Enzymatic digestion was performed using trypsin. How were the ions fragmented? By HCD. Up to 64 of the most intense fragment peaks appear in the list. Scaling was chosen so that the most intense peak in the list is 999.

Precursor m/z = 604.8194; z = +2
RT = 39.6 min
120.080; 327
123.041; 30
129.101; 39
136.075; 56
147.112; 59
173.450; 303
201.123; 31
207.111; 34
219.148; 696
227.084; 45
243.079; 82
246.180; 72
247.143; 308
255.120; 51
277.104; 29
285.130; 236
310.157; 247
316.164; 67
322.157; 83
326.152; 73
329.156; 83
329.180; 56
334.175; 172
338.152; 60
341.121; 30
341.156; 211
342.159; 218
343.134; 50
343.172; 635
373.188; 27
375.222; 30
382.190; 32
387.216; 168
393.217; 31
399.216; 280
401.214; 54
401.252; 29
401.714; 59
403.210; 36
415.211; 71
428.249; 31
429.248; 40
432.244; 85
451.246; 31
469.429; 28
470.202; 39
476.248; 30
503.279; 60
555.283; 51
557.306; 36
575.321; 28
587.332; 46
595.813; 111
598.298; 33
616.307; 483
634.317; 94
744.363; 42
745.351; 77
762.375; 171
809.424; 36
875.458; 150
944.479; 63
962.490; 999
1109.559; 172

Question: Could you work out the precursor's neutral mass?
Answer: That works out to 1207.624 Da: (m/z − 1.00728) × 2.

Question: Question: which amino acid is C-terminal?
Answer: K, that is, lysine.

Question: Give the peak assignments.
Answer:
120.080 Imm-F
129.101 y1-H2O+
147.112 y1+
201.123 SL internal
219.148 a2+
246.180 y2+
247.143 b2+
316.164 b3-H2O+
329.180 SLQ internal
334.175 b3+
375.222 y3+
429.248 b4-H2O+
432.244 y4+
476.248 FSLQ internal
555.283 y9++
557.306 b5-H2O+
575.321 b5+
595.813 p-H2O++
616.307 y5-H2O+
634.317 y5+
744.363 y6-H2O+
745.351 y6-NH3+
762.375 y6+
875.458 y7+
944.479 y8-H2O+
962.490 y8+
1109.559 y9+

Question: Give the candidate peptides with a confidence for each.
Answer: VFSLQW[+15.9949]GEVK (prob. 0.90)

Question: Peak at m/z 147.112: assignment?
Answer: m/z 147.112 corresponds to y1+, i.e. the last residue (K), charge 1+.

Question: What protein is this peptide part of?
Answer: Complement factor I (CFI, P05156, Homo sapiens), residues 481 to 490.

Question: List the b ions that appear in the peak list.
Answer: b2, b3 and b5.

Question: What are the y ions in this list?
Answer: y1, y2, y3, y4, y5, y6, y7, y8 and y9.